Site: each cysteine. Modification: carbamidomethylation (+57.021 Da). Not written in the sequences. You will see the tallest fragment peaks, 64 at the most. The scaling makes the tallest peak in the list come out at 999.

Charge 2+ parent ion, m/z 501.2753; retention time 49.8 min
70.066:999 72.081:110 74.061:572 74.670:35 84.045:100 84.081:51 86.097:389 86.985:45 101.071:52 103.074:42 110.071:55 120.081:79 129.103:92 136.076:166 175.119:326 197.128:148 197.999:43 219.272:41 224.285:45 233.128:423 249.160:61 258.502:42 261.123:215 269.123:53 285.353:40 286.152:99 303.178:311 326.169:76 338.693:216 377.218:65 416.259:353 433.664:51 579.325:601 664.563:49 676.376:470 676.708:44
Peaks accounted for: 175.119 [y1 +R] | 303.178 [y2 +Q] | 416.259 [y3 +I] | 579.325 [y4 +Y] | 676.376 [y5 +P] | 338.693 [y5^2] | 326.169 [b3 +[-17.0265]-QLT] | 286.152 [y2-NH3] | 84.045 [a1] | 197.128 [a2] | 233.128 [int(PY-CO)] | 261.123 [int(PY)] | 70.066 [Imm-P] | 74.061 [Imm-T] | 86.097 [Imm-L/I] | 101.071 [Imm-Q] | 136.076 [Imm-Y]
Best match: [-17.0265]-QLTPYIQR [98%]
PTMs: cyclisation to pyroglutamate on the N-terminus | Formula: C46H72N12O13 | Share of listed intensity explained: 84% | Residues the ladder does not order: Q1-T3

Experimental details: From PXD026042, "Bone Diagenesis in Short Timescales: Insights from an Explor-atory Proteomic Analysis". The sample material stems from Rattus rattus. The sample: material: limb bone; extract: acid-insoluble guanidine hydrochloride extract. The digestion used trypsin. Instrument of acquisition: Q Exactive HF.